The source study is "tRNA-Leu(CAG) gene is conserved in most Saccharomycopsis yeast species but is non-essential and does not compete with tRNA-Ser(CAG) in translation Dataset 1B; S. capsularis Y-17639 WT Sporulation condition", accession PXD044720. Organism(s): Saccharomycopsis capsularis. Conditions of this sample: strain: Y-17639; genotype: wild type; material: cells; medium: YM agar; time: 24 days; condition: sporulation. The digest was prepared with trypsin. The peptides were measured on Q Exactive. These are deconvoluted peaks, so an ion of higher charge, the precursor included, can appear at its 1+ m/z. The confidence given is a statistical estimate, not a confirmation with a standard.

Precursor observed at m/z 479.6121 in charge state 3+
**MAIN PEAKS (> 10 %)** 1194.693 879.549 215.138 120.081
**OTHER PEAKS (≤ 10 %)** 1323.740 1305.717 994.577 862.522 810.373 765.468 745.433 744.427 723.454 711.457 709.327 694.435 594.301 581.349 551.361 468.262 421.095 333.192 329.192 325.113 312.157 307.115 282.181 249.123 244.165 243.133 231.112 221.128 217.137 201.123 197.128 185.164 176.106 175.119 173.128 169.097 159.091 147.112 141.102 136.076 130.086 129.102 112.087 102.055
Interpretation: IESLDPALIRPGR
Confidence in the match: very strong
Mods: none
Theoretical neutral mass: 1435.8147 Da
Backbone bonds with an ion: 7 of 12
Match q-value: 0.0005
From protein: 26S proteasome regulatory subunit 4 homolog (DASC09_026960, A0AAV5QLB6)
Position in protein: 333-345
Observed mass: 1435.814 Da
Assignments: {"y1": 175.119, "y3": 329.192, "y6": 711.457, "y8": 879.549, "y9": 994.577, "y11": 1194.693, "y12": 1323.740, "b2": 243.133, "y4-NH3": 468.262, "y5-NH3": 581.349, "y6-NH3": 694.435, "y7-NH3": 765.468, "y8-NH3": 862.522, "y12-H2O": 1305.717, "b3-H2O": 312.157, "a2": 215.138, "internal PA-CO": 141.102, "internal PA": 169.097, "internal SL-CO": 173.128, "internal SL": 201.123, "internal PAL": 282.181, "immonium E": 102.055, "immonium R-NH3": 112.087}